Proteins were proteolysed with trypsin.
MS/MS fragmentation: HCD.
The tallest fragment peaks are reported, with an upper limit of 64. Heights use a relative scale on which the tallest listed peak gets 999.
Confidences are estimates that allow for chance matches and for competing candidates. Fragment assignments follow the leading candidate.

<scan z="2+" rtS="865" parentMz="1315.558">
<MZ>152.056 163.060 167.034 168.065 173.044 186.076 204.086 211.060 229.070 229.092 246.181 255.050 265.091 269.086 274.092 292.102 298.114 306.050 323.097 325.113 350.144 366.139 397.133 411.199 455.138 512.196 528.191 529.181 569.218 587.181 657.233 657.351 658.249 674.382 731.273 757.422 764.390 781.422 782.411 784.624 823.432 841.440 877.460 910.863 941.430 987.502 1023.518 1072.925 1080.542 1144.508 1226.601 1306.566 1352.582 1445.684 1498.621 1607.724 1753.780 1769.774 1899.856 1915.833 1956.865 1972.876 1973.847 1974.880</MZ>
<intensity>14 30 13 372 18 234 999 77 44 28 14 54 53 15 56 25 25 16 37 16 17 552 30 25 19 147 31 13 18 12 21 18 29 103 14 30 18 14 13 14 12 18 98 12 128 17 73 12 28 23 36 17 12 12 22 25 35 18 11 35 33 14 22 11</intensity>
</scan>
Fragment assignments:
y2 246.181
b3 229.092
b5-H2O 411.199
HexNAc-2H2O oxonium 168.065
HexNAc-H2O oxonium 186.076
HexNAc oxonium 204.086
HexHexNAc oxonium 366.139
HexHexNAcFuc oxonium 512.196
Hex2HexNAc oxonium 528.191
Y0 674.382
Y1 877.460
Y1+Fuc 1023.518
Y2 1080.542
Y2+Fuc 1226.601
Ranked matches:
- GGNLSVK plus an N-glycan near 1956 Da; its composition is open (0.90)
Precursor neutral mass: 2629.101 Da